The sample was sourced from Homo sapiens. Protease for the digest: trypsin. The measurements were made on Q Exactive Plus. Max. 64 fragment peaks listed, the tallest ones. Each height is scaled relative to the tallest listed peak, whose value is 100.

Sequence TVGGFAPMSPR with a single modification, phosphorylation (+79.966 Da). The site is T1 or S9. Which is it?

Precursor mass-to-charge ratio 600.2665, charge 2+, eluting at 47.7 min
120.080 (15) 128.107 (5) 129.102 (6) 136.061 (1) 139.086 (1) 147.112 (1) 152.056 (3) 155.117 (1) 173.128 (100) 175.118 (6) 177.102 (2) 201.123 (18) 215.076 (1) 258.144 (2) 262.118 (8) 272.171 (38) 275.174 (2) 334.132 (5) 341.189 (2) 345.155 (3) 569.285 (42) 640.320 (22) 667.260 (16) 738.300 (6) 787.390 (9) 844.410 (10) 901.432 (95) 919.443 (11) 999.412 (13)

The modification is on S9: TVGGFAPMS[Phospho]PR. S9, not T1, is consistent with b2 at 201.123, y5 at 667.260 and y9 at 999.412.

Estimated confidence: secure, 99%
Annotated peaks: 120.080 = F immonium, 173.128 = a2, 175.118 = y1, 201.123 = b2, 258.144 = b3, 262.118 = internal GGF, 272.171 = y2, 334.132 = y5++, 341.189 = y3-H3PO4, 569.285 = y5-H3PO4, 640.320 = y6-H3PO4, 667.260 = y5, 738.300 = y6, 787.390 = y7-H3PO4, 844.410 = y8-H3PO4, 901.432 = y9-H3PO4, 999.412 = y9